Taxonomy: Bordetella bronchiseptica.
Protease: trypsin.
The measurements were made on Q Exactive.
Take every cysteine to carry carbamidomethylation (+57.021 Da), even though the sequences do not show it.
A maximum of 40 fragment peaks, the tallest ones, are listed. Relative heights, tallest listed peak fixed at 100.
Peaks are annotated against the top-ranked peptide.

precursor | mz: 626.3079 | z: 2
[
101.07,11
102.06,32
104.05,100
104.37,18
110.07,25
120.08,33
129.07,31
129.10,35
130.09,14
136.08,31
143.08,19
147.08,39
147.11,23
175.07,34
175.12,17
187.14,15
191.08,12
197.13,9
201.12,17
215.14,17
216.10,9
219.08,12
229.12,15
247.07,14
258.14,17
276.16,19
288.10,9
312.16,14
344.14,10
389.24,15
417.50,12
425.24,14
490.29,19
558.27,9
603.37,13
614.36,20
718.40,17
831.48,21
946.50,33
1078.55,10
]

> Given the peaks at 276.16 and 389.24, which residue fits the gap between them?
The peaks are 113.08 apart, matching leucine or isoleucine (L/I) with residue mass 113.08.

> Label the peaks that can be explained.
104.05 -> Imm-M; 147.08 -> a2; 129.10 -> y1-H2O; 175.07 -> b2; 946.50 -> y8; 102.06 -> Imm-E; 147.11 -> y1; 831.48 -> y7; 276.16 -> y2; 490.29 -> y4; 718.40 -> y6; 258.14 -> y2-H2O; 201.12 -> int(DL-CO); 215.14 -> int(LT); 229.12 -> int(DL); 389.24 -> y3; 187.14 -> int(LT-CO); 247.07 -> int(MD); 130.09 -> y1-NH3; 603.37 -> y5; 191.08 -> int(SM-CO); 219.08 -> int(SM); 344.14 -> int(DLD); 288.10 -> b3-H2O; 197.13 -> int(LT-H2O)

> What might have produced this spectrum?
- SSMDLDLTLEK (0.99)

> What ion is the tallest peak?
m/z 104.05: Imm-M, the immonium ion of methionine.

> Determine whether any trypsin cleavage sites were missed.
No missed sites.

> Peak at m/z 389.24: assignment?
That's y3 at m/z 389.24, in other words the last 3 residues (LEK), charge 1+.

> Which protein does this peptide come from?
Thioesterase family protein (L490_3492, A0ABR4RIY8), residues 95 to 105.